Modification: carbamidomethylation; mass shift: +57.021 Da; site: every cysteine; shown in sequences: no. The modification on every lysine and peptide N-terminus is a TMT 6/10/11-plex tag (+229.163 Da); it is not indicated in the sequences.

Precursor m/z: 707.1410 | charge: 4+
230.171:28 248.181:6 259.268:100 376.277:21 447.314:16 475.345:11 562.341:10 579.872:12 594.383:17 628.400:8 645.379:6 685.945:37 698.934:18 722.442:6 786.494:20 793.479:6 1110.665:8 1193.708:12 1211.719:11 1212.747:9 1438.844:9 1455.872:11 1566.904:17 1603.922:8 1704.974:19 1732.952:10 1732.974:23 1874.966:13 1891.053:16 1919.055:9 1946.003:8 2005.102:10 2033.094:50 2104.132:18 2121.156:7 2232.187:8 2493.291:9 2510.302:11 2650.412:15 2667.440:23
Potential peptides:
#1 ESGEKKEQEWNAQFAK: 90%
Protein: Transketolase (tkt, P45694)
Residues: 302-317
Protein's organism: Bacillus subtilis
Neutral mass: 2824.535 Da
Order not shown by the fragments: E1-Q8
Peak identities: 376.277 is y1, 447.314 is y2, 594.383 is y3, 722.442 is y4, 793.479 is y5, 1603.922 is b8, 1732.974 is b9, 1919.055 is b10, 2033.094 is b11, 2104.132 is b12, 2232.187 is b13, 1704.974 is a9, 1891.053 is a10, 2005.102 is a11, 230.171 is intact tag

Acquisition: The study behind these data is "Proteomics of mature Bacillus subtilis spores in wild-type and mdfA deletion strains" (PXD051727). Sample species: Bacillus subtilis PY79. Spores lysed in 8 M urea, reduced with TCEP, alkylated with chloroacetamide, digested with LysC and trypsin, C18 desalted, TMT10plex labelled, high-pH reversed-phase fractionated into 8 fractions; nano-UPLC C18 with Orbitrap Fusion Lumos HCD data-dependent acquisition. Recorded for this sample: strain: PY79; material: mature spores; extract: high pH reversed-phase peptide fraction; fraction: 4. The proteins were cleaved with trypsin.